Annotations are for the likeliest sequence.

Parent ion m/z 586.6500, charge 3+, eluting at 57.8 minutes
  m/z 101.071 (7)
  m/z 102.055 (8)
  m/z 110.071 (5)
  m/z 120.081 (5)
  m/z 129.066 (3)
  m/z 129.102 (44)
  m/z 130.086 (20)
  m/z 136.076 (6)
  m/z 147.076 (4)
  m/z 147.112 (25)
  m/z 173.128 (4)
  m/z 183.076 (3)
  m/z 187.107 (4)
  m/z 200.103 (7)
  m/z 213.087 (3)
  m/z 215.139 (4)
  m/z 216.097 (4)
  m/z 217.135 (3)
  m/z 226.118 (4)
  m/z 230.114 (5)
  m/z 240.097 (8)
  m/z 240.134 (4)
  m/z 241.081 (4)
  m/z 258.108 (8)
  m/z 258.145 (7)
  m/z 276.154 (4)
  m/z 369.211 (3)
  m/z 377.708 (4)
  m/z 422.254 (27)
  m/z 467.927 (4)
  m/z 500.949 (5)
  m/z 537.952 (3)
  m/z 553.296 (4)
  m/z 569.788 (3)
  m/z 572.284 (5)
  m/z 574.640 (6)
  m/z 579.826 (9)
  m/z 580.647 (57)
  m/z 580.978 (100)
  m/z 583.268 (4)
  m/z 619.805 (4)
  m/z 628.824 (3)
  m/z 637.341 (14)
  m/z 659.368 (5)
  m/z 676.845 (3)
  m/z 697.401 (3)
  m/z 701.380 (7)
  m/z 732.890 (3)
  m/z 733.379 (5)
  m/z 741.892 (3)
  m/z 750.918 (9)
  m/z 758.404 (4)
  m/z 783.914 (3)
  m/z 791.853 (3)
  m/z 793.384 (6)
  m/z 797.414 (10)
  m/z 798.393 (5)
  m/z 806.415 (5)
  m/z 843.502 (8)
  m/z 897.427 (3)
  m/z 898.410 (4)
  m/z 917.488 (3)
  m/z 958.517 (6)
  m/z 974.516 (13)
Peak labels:
580.98: precursor-NH3+++
580.65: precursor-H2O+++
129.10: y1-H2O
422.25: y7++
147.11: y1
130.09: y1-NH3
637.34: y11++
797.41: b14-H2O++
750.92: y13++
579.83: y10++
102.06: imm. E
240.10: b2-H2O
258.11: b2
843.50: y7
258.15: y2-H2O
701.38: y12++
101.07: a1
958.52: y8
806.42: b14++
733.38: b13-NH3++
500.95: y13+++
230.11: a2
583.27: b5-NH3
898.41: b8-NH3
619.81: b11-H2O++
467.93: y12+++
276.15: y2
241.08: b2-NH3
741.89: b13++
897.43: b8-H2O
732.89: b13-H2O++
676.85: b12-NH3++
First choice: QEVKDTVDGQRILEK
How sure: 99%
Alternatives: none close
Elemental formula: C74H128N22O27
Theoretical neutral mass: 1756.9319 Da
Explained intensity: 75%
Cleavages seen: 8 of 14
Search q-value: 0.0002
Species: Homo sapiens
Precursor neutral mass: 1756.928 Da

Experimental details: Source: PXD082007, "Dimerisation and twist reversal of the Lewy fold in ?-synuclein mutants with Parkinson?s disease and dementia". Sample organism: Homo sapiens. Conditions of this sample: material: brain; extract: sarkosyl-insoluble fraction; method: label-free LC-MS/MS, Q Exactive Plus. enzyme=trypsin. Note that fragmentation was by HCD.